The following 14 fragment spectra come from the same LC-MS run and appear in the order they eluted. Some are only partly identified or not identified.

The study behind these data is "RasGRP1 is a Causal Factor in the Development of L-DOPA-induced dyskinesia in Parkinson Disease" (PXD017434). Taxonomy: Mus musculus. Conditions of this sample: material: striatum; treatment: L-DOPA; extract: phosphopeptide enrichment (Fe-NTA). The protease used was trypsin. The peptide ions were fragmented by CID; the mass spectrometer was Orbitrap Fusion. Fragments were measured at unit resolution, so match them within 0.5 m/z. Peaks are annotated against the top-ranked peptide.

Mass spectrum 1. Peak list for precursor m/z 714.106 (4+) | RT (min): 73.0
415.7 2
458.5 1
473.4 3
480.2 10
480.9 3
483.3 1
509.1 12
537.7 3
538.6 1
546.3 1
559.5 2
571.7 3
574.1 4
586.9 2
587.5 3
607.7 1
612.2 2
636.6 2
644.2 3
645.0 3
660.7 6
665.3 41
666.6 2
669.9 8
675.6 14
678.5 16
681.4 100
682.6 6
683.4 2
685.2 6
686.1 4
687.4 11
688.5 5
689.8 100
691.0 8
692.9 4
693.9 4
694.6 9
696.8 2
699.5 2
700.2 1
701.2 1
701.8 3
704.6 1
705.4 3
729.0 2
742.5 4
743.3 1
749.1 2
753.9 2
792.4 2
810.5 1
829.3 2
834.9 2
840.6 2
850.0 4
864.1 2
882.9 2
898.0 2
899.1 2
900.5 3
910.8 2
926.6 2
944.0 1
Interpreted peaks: none made
Interpretation: no confident match
Neutral mass: 2852.395 Da

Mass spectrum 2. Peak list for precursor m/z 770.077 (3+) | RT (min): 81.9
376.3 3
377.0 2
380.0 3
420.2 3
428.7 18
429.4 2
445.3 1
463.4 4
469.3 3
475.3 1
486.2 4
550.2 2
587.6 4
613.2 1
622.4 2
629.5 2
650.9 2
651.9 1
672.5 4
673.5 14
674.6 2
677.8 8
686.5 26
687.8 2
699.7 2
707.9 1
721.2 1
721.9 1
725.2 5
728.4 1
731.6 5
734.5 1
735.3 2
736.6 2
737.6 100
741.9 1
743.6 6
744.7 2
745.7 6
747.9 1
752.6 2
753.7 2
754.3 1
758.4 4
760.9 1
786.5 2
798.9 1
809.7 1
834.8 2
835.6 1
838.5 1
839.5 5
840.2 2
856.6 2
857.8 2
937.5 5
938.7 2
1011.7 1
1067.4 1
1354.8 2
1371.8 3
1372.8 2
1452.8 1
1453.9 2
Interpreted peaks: 376.3 [y1]; 937.5 [y6]; 469.3 [y6(2+)]; 587.6 [b1]; 856.6 [b4]; 428.7 [b4(2+)]; 650.9 [b9(2+)]; 1371.8 [b10]; 686.5 [b10(2+)]; 737.6 [parent-H3PO4(3+)]; 857.8 [b4+i]; 938.7 [y6+i]; 1372.8 [b10+i]
Interpretation: (tmt)-K(tmt)PGN(deam)NEGSGAPSPLS(ph)K(tmt)
ID confidence: possible, 50%
Alternative assignments: none of these (possible, 50%)
Neutral mass: 2307.209 Da

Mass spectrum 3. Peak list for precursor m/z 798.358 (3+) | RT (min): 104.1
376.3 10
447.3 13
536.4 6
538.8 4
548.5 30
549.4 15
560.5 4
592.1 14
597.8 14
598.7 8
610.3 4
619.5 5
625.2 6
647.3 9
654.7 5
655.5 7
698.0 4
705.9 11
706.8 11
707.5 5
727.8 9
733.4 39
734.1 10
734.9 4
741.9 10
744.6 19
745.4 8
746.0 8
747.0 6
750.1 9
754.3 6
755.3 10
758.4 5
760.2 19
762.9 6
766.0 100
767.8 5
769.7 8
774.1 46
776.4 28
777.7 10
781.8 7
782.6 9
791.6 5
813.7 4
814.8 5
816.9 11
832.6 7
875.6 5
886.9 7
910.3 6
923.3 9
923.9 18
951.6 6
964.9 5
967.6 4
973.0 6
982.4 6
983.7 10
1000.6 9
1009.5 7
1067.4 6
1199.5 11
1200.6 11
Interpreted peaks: 376.3 [y1]; 447.3 [y2]; 548.5 [y3]; 647.3 [y4]; 744.6 [y5]; 982.4 [y7]; 597.8 [y9(2+)]; 1199.5 [b8]; 741.9 [b11(2+)]; 923.3 [b14(2+)]; 1009.5 [b16(2+)]; 813.7 [y6-H3PO4]; 746.0 [y12-H3PO4(2+)]; 610.3 [b4-H3PO4]; 1067.4 [b7-H2O]; 776.4 [b12-H3PO4(2+)]; 1000.6 [b16-H2O(2+)]; 766.0 [parent-H3PO4(3+)]; 745.4 [y5+i]
Interpretation: (tmt)-SHSS(ph)PS(ph)LNPDAS(ph)PVTAK(tmt)
ID confidence: possible, 45%
Alternative assignments: (tmt)-SHS(ph)S(ph)PSLNPDAS(ph)PVTAK(tmt) (unlikely, 20%); (tmt)-SHS(ph)SPS(ph)LNPDAS(ph)PVTAK(tmt) (unlikely, 20%); (tmt)-S(ph)HSS(ph)PSLNPDAS(ph)PVTAK(tmt) (unlikely, 5%)
Protein's organism: Mus musculus | Neutral mass: 2392.052 Da

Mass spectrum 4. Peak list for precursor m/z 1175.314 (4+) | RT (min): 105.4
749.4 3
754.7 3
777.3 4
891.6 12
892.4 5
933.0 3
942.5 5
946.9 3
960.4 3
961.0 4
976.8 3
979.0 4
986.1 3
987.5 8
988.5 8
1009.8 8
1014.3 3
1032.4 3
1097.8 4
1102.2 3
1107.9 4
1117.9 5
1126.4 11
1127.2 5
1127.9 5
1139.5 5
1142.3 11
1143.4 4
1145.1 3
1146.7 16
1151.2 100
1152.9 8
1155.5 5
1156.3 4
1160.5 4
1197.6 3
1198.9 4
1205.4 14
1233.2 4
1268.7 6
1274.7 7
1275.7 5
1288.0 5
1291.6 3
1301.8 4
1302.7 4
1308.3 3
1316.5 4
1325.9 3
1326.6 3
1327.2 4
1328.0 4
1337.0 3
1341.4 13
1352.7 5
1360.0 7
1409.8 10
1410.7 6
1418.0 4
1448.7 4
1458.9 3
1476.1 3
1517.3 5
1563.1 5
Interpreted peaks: 987.5 [y7]; 1458.9 [y24(2+)]; 891.6 [b13(2+)]; 1409.8 [y11-H3PO4 or y24-H3PO4(2+)]
Interpretation: (tmt)-QRPHESPC(cam)TLAC(cam)DTSGPEVSQIPC(cam)RPQPQS(ph)PLGSQEK(tmt) as its M+1 isotope
ID confidence: possible, 50%
Alternative assignments: (tmt)-QRPHESPC(cam)TLAC(cam)DTS(ph)GPEVSQIPC(cam)RPQPQSPLGSQEK(tmt) as its M+1 isotope (unlikely, 5%); (tmt)-QRPHESPC(cam)TLAC(cam)DTSGPEVS(ph)QIPC(cam)RPQPQSPLGSQEK(tmt) as its M+1 isotope (unlikely, 5%); (tmt)-QRPHESPC(cam)TLAC(cam)DT(ph)SGPEVSQIPC(cam)RPQPQSPLGSQEK(tmt) as its M+1 isotope (unlikely, 5%); none of these (unlikely, 35%)
Neutral mass: 4697.227 Da (M+1 peak)

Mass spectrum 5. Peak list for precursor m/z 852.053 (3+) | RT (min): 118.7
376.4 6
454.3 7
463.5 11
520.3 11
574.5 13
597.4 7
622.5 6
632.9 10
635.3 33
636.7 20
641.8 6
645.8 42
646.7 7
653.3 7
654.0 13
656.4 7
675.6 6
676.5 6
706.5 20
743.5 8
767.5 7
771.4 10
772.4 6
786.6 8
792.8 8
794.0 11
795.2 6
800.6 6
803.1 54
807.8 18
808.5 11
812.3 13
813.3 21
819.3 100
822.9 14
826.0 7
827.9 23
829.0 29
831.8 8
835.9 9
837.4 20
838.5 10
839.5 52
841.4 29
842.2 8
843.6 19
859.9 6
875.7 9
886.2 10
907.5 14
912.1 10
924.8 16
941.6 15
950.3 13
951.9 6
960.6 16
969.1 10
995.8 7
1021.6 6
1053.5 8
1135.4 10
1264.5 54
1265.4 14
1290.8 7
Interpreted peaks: 376.4 [y1]; 520.3 [y3]; 635.3 [y4]; 706.5 [y5]; 837.4 [y6]; 597.4 [y9(2+)]; 1290.8 [y10]; 645.8 [y10(2+)]; 767.5 [y12(2+)]; 803.1 [y13(2+)]; 950.3 [b6]; 1135.4 [b8]; 1264.5 [b9]; 632.9 [b9(2+)]; 924.8 [b14(2+)]; 960.6 [b15(2+)]; 794.0 [y13-H2O(2+)]; 969.1 [b16-H3PO4(2+)]; 819.3 [parent-H3PO4(3+)]; 838.5 [y6+i]; 1265.4 [b9+i]
Interpretation: (tmt)-SSSYS(ph)EANEPDLQMAN(deam)GSK(tmt)
ID confidence: unlikely, 35%
Alternative assignments: none of these (likely, 65%)
Neutral mass: 2553.137 Da

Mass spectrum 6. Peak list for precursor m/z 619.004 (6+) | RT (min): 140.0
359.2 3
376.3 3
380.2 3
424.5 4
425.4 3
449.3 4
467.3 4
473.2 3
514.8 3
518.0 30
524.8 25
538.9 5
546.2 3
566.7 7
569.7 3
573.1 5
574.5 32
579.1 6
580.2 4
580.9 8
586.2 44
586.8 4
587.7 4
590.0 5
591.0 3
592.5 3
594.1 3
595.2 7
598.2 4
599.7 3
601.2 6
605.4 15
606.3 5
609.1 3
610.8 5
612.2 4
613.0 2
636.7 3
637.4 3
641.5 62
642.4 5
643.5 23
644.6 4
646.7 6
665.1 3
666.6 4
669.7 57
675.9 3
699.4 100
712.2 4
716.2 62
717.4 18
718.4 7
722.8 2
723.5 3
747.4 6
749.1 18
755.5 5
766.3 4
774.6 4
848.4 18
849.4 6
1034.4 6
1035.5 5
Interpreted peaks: 376.3 [y1]; 643.5 [y7(2+)]; 848.4 [b6]; 518.0 [b7(2+)]; 574.5 [b8(2+)]; 699.4 [b5-H2O]; 849.4 [b6+i]
Interpretation: (tmt)-GEETAMWISGPGPAPSK(tmt)ST(ph)PEK(tmt)LNVK(tmt) as its M+1 isotope
ID confidence: possible, 40%
Alternative assignments: (tmt)-GEETAMWISGPGPAPS(ph)K(tmt)STPEK(tmt)LNVK(tmt) as its M+1 isotope (unlikely, 15%); (tmt)-GEETAMWIS(ph)GPGPAPSK(tmt)STPEK(tmt)LNVK(tmt) as its M+1 isotope (unlikely, 15%); (tmt)-GEETAMWISGPGPAPSK(tmt)S(ph)TPEK(tmt)LNVK(tmt) as its M+1 isotope (unlikely, 15%)
Neutral mass: 3707.980 Da (M+1 peak)

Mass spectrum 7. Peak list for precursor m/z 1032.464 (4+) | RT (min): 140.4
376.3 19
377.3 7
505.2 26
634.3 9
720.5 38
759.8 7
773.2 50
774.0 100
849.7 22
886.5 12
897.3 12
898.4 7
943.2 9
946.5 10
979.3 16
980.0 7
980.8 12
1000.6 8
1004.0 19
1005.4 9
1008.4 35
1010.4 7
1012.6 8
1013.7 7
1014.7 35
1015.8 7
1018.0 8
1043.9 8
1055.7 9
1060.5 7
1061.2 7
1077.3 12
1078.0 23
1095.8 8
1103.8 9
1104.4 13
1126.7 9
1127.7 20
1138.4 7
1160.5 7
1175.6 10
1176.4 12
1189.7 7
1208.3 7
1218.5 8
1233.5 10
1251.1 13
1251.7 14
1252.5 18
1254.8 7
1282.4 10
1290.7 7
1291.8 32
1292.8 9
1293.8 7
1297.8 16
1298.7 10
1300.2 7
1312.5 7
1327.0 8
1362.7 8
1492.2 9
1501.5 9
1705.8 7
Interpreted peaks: 376.3 [y1]; 505.2 [y2]; 720.5 [y4]; 849.7 [y5]; 1012.6 [y6]; 1127.7 [y7]; 1290.7 [y8]; 1291.8 [y20(2+)]; 980.8 [y21(3+)]; 897.3 [b6]; 1060.5 [b7]; 773.2 [b9(2+)]; 886.5 [b11(2+)]; 979.3 [b13(2+)]; 1014.7 [b14(2+)]; 1126.7 [b16(2+)]; 1312.5 [b20-H3PO4(2+)]; 1160.5 [a8]; 1008.4 [parent-H3PO4(4+)]; 377.3 [y1+i]; 898.4 [b6+i]
Interpretation: (tmt)-GDFNYAYQK(tmt)PENAAGS(ph)PDEEDYDYESQEK(tmt)
ID confidence: probable, 95%
Explained intensity: 43% | Protein's organism: Mus musculus | Neutral mass: 4125.827 Da

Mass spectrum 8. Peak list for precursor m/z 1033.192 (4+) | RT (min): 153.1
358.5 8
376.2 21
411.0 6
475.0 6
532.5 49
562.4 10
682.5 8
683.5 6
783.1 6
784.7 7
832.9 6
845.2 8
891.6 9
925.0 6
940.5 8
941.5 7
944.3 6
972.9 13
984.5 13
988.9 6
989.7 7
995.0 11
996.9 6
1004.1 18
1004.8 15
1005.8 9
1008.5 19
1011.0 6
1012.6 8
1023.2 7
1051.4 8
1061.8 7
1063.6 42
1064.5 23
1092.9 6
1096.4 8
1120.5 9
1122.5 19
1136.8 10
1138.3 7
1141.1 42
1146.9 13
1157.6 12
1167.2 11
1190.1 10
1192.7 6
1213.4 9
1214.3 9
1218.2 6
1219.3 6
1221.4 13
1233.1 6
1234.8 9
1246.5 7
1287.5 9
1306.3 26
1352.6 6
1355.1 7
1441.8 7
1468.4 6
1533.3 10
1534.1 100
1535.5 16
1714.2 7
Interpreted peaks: 376.2 [y1]; 562.4 [y3]; 1063.6 [y7]; 532.5 [y7(2+)]; 845.2 [y12(2+)]; 925.0 [y13(2+)]; 1535.5 [y25(2+)]; 1141.1 [b20(2+)]; 1221.4 [b21(2+)]; 1468.4 [b25(2+)]; 1534.1 [b26(2+)]; 1096.4 [b19-H2O(2+)]; 1306.3 [b23-H3PO4(2+)]; 1533.3 [b27-H3PO4(2+)]; 1008.5 [parent-H3PO4(4+)]; 1064.5 [y7+i]
Interpretation: (tmt)-GPSSQEDESGGLEDS(ph)PDRGAC(cam)ST(ph)PEMPQFESVK(tmt) as its M+1 isotope
ID confidence: unlikely, 25%
Alternative assignments: (tmt)-GPS(ph)SQEDESGGLEDSPDRGAC(cam)ST(ph)PEMPQFESVK(tmt) as its M+1 isotope (unlikely, 10%); (tmt)-GPSSQEDESGGLEDS(ph)PDRGAC(cam)S(ph)TPEMPQFESVK(tmt) as its M+1 isotope (unlikely, 10%); (tmt)-GPSS(ph)QEDESGGLEDSPDRGAC(cam)ST(ph)PEMPQFESVK(tmt) as its M+1 isotope (unlikely, 10%); none of these (possible, 45%)
Neutral mass: 4128.739 Da (M+1 peak)

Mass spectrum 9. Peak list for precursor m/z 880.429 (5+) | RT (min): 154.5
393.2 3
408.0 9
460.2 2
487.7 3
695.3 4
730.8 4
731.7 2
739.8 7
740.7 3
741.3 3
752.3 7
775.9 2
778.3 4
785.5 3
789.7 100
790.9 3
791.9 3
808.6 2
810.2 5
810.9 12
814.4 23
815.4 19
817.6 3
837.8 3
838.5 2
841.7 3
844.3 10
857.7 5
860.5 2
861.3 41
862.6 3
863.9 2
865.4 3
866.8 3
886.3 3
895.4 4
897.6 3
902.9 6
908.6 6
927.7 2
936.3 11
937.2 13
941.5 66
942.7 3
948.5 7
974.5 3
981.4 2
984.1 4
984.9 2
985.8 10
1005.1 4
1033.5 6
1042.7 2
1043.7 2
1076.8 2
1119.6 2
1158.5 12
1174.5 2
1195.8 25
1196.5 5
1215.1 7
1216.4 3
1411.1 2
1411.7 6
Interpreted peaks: 460.2 [y4]; 814.4 [y7]; 408.0 [y7(2+)]; 1042.7 [y9]; 1215.1 [y19(2+)]; 810.9 [y19(3+)]; 941.5 [y22(3+)]; 789.7 [b10(2+)]; 985.8 [b13(2+)]; 785.5 [b3-H3PO4]; 393.2 [b3-H3PO4(2+)]; 936.3 [b13-H3PO4(2+)]; 1195.8 [b25(3+) or y30-H3PO4(3+)]; 861.3 [parent-H3PO4(5+)]
Interpretation: (tmt)-EK(tmt)S(ph)PPDQSAVPNT(ph)PPST(ph)PVK(tmt)LEEDLPQEPTSR
ID confidence: possible, 60%
Alternative assignments: (tmt)-EK(tmt)S(ph)PPDQSAVPNT(ph)PPS(ph)TPVK(tmt)LEEDLPQEPTSR (unlikely, 15%); (tmt)-EK(tmt)S(ph)PPDQS(ph)AVPNTPPST(ph)PVK(tmt)LEEDLPQEPTSR (unlikely, 10%); none of these (unlikely, 15%)
Protein's organism: Mus musculus | Neutral mass: 4397.109 Da

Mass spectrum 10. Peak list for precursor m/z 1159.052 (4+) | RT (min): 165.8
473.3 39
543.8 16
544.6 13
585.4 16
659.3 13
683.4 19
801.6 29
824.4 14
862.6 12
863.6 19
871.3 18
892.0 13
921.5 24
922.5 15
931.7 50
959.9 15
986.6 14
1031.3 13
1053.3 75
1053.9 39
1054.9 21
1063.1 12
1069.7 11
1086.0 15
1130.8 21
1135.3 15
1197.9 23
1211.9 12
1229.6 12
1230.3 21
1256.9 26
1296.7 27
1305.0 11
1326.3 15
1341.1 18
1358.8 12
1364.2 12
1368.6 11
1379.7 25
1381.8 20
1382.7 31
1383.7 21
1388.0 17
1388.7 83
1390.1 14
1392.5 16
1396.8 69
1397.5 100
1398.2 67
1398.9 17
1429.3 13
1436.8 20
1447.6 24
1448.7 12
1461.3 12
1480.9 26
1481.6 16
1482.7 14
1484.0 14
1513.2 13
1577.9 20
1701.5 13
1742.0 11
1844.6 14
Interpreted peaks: 473.3 [y2]; 659.3 [y4]; 801.6 [y6]; 1053.3 [y18(2+)]; 1396.8 [y25(2+)]; 931.7 [y25(3+)]; 1447.6 [y26(2+)]; 1742.0 [y31(2+)]; 585.4 [b3]; 1480.9 [b11]; 1382.7 [b11-H3PO4]; 1305.0 [y23(2+) or b22-H2O(2+)]; 1381.8 [y11 or b10]; 1513.2 [b26(2+) or y27(2+)]; 1383.7 [b11-H3PO4+i]
Interpretation: (tmt)-IELPNS(ph)TSTEVEMTPSSEASEPVQN(deam)GNLSHNIEAADAPK(tmt)
ID confidence: possible, 60%
Alternative assignments: (tmt)-IELPNS(ph)TSTEVEMTPSSEASEPVQNGN(deam)LSHNIEAADAPK(tmt) (unlikely, 10%); (tmt)-IELPNS(ph)TSTEVEMTPSSEASEPVQNGNLSHN(deam)IEAADAPK(tmt) (unlikely, 10%); none of these (unlikely, 20%)
Protein's organism: Mus musculus | Neutral mass: 4632.179 Da

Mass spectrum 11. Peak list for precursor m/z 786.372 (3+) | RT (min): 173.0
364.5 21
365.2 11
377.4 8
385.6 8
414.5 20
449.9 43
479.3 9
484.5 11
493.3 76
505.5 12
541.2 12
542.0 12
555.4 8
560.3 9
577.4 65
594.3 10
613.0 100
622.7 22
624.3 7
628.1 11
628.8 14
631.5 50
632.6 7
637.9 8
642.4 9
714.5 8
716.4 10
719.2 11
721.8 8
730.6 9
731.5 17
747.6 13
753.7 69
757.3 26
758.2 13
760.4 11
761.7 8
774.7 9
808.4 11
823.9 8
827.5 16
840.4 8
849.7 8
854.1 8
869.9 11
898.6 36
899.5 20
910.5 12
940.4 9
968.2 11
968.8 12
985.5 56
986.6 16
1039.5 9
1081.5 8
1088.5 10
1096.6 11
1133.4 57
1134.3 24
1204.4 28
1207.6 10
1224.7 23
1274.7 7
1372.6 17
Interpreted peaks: 541.2 [y6]; 1133.4 [y12]; 1204.4 [y13]; 1372.6 [y15]; 560.3 [b4]; 631.5 [b5]; 827.5 [b7]; 898.6 [b8]; 449.9 [b8(2+)]; 985.5 [b9]; 493.3 [b9(2+)]; 577.4 [b11(2+)]; 1224.7 [b12]; 613.0 [b12(2+)]; 1096.6 [b23(2+)]; 1274.7 [y15-H3PO4]; 753.7 [parent-H3PO4(3+)]; 632.6 [b5+i]; 899.5 [b8+i]; 986.6 [b9+i]; 1134.3 [y12+i]
Interpretation: (tmt)-ASTAAPVASPAAPS(ph)PGSSGGGGFF
ID confidence: likely, 65%
Alternative assignments: (tmt)-ASTAAPVASPAAPSPGS(ph)SGGGGFF (unlikely, 15%); (tmt)-ASTAAPVASPAAPSPGSS(ph)GGGGFF (unlikely, 10%)
Protein's organism: Mus musculus | Neutral mass: 2356.094 Da

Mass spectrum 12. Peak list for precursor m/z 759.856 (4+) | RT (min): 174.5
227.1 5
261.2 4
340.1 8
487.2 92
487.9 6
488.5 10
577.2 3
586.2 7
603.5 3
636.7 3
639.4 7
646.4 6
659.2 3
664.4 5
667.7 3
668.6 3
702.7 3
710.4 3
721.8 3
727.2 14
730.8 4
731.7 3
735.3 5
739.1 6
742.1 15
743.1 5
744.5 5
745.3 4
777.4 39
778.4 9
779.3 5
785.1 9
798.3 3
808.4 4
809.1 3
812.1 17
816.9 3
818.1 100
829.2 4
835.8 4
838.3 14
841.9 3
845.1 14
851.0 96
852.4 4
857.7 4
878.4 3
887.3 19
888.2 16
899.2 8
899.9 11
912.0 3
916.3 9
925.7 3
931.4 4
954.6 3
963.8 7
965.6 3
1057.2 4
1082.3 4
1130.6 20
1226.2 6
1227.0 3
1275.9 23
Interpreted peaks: 261.2 [y2]; 487.2 [y4]; 586.2 [y5]; 916.3 [y13(2+)]; 1130.6 [y17(2+)]; 577.2 [b3]; 664.4 [b4]; 777.4 [b5]; 818.1 [b13(2+)]; 899.2 [b14(2+)]; 1226.2 [b17(2+)]; 1275.9 [b18(2+)]; 778.4 [b5+i]
Interpretation: (tmt)-FAESLPSDEEGENYS(ph)K(tmt)EVPEIE
ID confidence: possible, 55%
Alternative assignments: (tmt)-FAESLPSDEEGENY(ph)SK(tmt)EVPEIE (unlikely, 30%); none of these (unlikely, 15%)
Protein's organism: Mus musculus | Neutral mass: 3035.395 Da

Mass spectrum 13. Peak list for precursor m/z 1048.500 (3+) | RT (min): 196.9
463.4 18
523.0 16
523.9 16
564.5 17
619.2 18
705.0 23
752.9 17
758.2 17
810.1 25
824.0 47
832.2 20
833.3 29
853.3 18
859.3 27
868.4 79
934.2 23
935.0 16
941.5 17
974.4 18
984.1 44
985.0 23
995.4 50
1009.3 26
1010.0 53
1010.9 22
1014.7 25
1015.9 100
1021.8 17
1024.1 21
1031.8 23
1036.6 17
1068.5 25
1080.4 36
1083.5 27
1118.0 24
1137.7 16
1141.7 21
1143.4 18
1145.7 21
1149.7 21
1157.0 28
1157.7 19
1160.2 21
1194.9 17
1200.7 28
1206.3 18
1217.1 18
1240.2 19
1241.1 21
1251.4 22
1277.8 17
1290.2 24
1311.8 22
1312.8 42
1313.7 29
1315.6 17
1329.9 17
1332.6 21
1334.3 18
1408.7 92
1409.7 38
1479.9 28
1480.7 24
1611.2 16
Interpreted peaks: 463.4 [y2]; 564.5 [y3]; 853.3 [y5]; 1083.5 [y7]; 1408.7 [y10]; 705.0 [y10(2+)]; 1479.9 [y11]; 832.2 [b11(2+)]; 1080.4 [b16(2+)]; 1145.7 [b17(2+)]; 1290.2 [b19(2+)]; 1409.7 [y10+i]; 1480.7 [y11+i]
Interpretation: (tmt)-RDSFIGTPY(ph)WMAPEVVMC(cam)ETSK(tmt) as its M+1 isotope
ID confidence: possible, 50%
Alternative assignments: (tmt)-RDSFIGT(ph)PYWMAPEVVMC(cam)ETSK(tmt) as its M+1 isotope (unlikely, 15%); none of these (unlikely, 35%)
Neutral mass: 3142.478 Da (M+1 peak)

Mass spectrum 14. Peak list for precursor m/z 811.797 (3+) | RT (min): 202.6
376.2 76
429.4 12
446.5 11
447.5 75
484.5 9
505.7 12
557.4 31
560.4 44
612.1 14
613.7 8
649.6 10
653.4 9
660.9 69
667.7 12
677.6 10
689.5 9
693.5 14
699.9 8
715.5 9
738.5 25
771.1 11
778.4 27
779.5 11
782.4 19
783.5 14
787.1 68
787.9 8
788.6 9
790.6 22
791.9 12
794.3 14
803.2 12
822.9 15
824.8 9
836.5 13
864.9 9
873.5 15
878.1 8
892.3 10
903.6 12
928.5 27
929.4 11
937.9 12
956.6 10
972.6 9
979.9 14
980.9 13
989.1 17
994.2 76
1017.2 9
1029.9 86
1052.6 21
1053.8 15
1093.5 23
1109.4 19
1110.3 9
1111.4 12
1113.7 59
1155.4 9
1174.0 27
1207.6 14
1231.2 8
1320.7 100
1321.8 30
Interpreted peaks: 376.2 [y1]; 447.5 [y2]; 560.4 [y3]; 689.5 [y4]; 790.6 [y5]; 903.6 [y6]; 1113.7 [y8]; 557.4 [y8(2+)]; 836.5 [b5]; 1093.5 [b8]; 1207.6 [b9]; 1320.7 [b10]; 660.9 [b10(2+)]; 994.2 [b16(2+)]; 1029.9 [b17(2+)]; 738.5 [b5-H3PO4]; 612.1 [b10-H3PO4(2+)]; 1321.8 [b10+i]
Interpretation: (tmt)-QPS(ph)ITTGVNIPIITELAK(tmt)
ID confidence: likely, 80%
Alternative assignments: (tmt)-QPSIT(ph)TGVNIPIITELAK(tmt) (unlikely, 15%)
Protein's organism: Mus musculus | Neutral mass: 2432.369 Da